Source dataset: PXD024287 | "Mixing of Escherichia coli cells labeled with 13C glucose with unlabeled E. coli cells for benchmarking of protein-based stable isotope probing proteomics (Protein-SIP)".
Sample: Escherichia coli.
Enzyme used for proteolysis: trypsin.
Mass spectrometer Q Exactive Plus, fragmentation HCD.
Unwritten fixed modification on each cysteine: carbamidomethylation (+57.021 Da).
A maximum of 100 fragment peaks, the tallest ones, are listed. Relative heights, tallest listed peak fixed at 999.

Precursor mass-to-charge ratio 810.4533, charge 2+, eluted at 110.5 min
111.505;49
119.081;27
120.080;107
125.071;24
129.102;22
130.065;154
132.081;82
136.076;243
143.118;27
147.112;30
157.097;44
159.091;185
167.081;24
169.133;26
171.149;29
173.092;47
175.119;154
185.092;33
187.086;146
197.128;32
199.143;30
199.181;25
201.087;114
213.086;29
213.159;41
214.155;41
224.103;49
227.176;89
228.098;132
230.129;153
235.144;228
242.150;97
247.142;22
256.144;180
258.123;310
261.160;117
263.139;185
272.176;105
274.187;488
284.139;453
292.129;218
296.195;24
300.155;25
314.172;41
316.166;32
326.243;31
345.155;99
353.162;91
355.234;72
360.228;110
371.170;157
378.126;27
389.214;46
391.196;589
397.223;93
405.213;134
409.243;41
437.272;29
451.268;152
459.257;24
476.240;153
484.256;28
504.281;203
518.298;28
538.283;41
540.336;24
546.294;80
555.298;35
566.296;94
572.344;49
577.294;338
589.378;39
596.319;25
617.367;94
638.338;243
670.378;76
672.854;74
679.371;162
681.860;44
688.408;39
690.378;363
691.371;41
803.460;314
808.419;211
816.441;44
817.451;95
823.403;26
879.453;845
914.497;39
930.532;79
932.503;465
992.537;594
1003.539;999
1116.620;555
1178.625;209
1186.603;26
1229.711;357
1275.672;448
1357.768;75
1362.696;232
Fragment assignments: 175.119 (y(1)) | 274.187 (y(2)) | 389.214 (y(3)) | 577.294 (y(5)) | 690.378 (y(6)) | 803.460 (y(7)) | 932.503 (y(8)) | 1003.539 (y(9)) | 1116.620 (y(10)) | 1229.711 (y(11)) | 1357.768 (y(12)) | 263.139 (b(2)) | 391.196 (b(3)) | 504.281 (b(4)) | 617.367 (b(5)) | 688.408 (b(6)) | 817.451 (b(7)) | 930.532 (b(8)) | 914.497 (y(8)-H2O) | 670.378 (y(12)-H2O²⁺) | 235.144 (a(2)) | 173.092 (internal AE-CO) | 199.181 (internal LL-CO) | 201.087 (internal AE) | 214.155 (internal QL-CO) | 227.176 (internal LL) | 242.150 (internal QL) | 292.129 (internal YQ) | 314.172 (internal LAE) | 355.234 (internal QLL) | 405.213 (internal YQL) | 518.298 (internal YQLL) | 136.076 (Y immonium)
Best hit: VYQLLAELITSDVR 99%
Mods: none
Calculated monoisotopic mass: 1618.8930 Da
Mass error: -0.6 ppm
Bonds covered: 11 of 13
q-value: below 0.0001
From protein: Glycerol-3-phosphate acyltransferase (plsB, P58130)
Position in protein: 783-796